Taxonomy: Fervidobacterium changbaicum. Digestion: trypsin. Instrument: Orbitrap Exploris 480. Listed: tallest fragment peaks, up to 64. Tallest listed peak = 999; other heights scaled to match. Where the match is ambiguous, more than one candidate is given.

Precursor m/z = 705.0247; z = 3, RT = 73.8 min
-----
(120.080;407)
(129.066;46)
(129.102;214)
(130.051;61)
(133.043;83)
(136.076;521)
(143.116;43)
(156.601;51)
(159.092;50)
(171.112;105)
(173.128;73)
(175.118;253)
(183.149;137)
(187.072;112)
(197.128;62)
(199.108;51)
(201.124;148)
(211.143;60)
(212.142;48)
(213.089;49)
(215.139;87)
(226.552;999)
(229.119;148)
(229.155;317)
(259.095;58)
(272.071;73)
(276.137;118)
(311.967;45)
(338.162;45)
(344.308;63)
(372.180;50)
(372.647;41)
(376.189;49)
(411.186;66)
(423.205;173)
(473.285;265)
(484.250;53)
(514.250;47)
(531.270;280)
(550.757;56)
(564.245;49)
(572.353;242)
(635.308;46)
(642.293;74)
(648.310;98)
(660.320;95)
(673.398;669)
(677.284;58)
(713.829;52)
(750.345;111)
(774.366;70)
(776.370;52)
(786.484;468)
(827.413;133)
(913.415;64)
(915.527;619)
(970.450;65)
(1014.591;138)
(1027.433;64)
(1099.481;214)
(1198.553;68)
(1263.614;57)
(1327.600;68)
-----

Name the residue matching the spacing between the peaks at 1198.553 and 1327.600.
The peaks are 129.047 apart, matching glutamate (E) with residue mass 129.043.

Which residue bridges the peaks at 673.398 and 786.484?
gap=113.086; residue=leucine or isoleucine (L/I); residue mass=113.084

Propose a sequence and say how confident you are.
  M(ox)KFPTEYGEVEITVNAIR - confident

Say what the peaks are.
immonium F: 120.080
immonium Y: 136.076
internal PT-CO: 171.112
internal TV-CO: 173.128
y1: 175.118
internal GE: 187.072
internal IT-H2O: 197.128
internal PT: 199.108
internal TV: 201.124
internal IT: 215.139
internal EV: 229.119
b2: 276.137
b3: 423.205
y4: 473.285
y5: 572.353
y6: 673.398
b6: 750.345
y7: 786.484
b7: 913.415
y8: 915.527
b8: 970.450
y9: 1014.591
b9: 1099.481
b10: 1198.553
b11: 1327.600

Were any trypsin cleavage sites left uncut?
Yes: after K2 (1 in all).